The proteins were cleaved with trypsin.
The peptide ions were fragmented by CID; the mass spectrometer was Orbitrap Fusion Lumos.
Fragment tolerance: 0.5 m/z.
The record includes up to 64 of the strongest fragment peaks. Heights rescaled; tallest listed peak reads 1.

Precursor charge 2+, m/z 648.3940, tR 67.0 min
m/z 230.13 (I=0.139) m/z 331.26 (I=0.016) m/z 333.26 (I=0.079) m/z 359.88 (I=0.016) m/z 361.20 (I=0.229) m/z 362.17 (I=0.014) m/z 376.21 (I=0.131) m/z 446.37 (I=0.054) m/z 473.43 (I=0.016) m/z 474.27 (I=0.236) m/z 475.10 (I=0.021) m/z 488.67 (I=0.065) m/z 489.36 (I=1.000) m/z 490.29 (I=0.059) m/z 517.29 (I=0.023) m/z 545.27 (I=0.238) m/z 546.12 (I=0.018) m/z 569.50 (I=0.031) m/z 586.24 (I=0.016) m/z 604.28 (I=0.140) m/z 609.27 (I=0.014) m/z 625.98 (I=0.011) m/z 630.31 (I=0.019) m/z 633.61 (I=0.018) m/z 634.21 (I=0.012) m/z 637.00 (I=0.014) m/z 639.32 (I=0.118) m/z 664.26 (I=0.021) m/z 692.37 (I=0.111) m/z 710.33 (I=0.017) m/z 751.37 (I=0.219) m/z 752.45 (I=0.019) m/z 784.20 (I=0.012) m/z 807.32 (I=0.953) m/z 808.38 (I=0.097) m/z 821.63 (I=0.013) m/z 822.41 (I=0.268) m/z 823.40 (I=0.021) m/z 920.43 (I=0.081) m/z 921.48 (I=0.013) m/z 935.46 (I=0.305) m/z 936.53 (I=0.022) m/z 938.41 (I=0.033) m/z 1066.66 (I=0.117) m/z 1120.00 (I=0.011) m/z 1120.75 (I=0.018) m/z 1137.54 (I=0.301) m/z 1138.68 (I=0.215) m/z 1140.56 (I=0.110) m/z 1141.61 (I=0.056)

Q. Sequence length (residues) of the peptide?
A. 7 residues long.

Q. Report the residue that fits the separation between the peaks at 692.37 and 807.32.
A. The distance between the peaks is 114.95, which fits the residue mass of aspartate (D), 115.03.

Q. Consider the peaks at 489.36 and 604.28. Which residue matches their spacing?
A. Between the peaks lies a gap of 114.92, matching aspartate (D), for which the residue mass is 115.03.

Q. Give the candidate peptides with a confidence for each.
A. {"[TMT6plex]-MLAFDLK[TMT6plex]": 0.99}

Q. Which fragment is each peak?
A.
489.36 y2
807.32 b5
935.46 y6
822.41 y5
545.27 b3
474.27 b2
361.20 b1
751.37 y4
604.28 y3
376.21 y1
639.32 precursor-H2O++
692.37 b4
808.38 b5 13C
920.43 b6
333.26 a1
490.29 y2 13C
446.37 a2
517.29 a3
936.53 y6 13C
475.10 b2 13C
664.26 a4
823.40 y5 13C
752.45 y4 13C
546.12 b3 13C
362.17 b1 13C
921.48 b6 13C

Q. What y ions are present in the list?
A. y1, y2, y3, y4, y5 and y6.